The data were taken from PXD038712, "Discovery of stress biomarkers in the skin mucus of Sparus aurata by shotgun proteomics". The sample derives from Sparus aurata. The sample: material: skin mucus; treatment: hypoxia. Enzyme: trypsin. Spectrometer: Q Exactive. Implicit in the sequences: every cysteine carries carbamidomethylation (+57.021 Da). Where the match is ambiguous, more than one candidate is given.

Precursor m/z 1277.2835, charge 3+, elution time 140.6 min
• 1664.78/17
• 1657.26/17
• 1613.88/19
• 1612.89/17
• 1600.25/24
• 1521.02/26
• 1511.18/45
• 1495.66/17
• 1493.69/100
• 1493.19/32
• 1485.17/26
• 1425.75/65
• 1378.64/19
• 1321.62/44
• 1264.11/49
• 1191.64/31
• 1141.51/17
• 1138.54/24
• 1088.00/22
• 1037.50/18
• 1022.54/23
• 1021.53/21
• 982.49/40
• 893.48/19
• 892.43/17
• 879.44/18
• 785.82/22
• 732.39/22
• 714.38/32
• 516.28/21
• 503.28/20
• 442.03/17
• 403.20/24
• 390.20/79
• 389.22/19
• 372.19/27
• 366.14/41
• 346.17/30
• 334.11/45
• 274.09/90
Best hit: EIFIQTITQDNPGVVTCMDNQPHGLQTGQSVVFR
Confidence: good
PTMs: only the fixed ones
Elemental formula: C165H261N47O54S2
Calculated monoisotopic mass: 3828.8563 Da
Precursor mass error: -7.2 ppm
Intensity explained: 48%
Backbone bonds with an ion: 12 of 33
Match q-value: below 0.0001
From protein: Ubiquitin-like modifier-activating enzyme 6 (UBA6, A0A671UDF8)
Location: 179-212
Protein's organism: Sparus aurata
Observed mass: 3828.829 Da
Annotation: 372.19 b_3-H2O+, 389.22 FIQ internal, 390.20 b_3+, 503.28 b_4+, 714.38 b_6-H2O+, 732.39 b_6+, 893.48 y_8+, 1021.53 y_9+, 1022.54 y_9+ iso1, 1088.00 y_19++, 1191.64 y_11+, 1264.11 y_23++, 1378.64 y_25++, 1425.75 y_13+, 1493.19 y_27++, 1493.69 y_27++ iso1, 1600.25 y_29++